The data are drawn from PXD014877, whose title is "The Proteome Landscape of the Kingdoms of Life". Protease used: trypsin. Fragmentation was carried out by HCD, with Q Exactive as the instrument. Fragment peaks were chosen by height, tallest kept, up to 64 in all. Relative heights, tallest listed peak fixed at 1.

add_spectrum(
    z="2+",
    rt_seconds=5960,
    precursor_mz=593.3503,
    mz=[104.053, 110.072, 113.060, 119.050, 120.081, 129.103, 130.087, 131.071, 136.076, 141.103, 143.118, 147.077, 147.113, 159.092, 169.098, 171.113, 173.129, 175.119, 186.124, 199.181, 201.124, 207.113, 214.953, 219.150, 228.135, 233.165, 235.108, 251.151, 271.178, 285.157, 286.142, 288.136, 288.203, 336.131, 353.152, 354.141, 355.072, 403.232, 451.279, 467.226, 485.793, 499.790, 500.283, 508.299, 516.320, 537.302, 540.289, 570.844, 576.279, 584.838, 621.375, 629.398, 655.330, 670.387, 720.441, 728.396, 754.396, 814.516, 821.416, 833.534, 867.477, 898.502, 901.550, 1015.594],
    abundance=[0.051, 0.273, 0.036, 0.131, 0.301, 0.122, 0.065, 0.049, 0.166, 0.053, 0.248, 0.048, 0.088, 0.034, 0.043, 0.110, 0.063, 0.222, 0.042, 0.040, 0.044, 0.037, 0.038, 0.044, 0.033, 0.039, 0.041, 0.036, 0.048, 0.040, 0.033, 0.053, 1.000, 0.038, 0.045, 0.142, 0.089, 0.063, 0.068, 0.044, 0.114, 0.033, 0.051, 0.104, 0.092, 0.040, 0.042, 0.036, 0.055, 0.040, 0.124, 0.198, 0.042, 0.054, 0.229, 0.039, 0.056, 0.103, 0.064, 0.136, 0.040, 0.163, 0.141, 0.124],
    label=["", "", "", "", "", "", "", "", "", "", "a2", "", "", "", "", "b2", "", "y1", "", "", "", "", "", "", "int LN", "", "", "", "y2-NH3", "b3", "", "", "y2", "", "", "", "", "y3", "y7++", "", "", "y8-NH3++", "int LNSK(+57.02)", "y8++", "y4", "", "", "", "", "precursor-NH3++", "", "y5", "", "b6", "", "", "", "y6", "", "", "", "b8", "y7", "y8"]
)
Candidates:
- GLNSK(+57.02)LLDIR (75%)
- other (25%)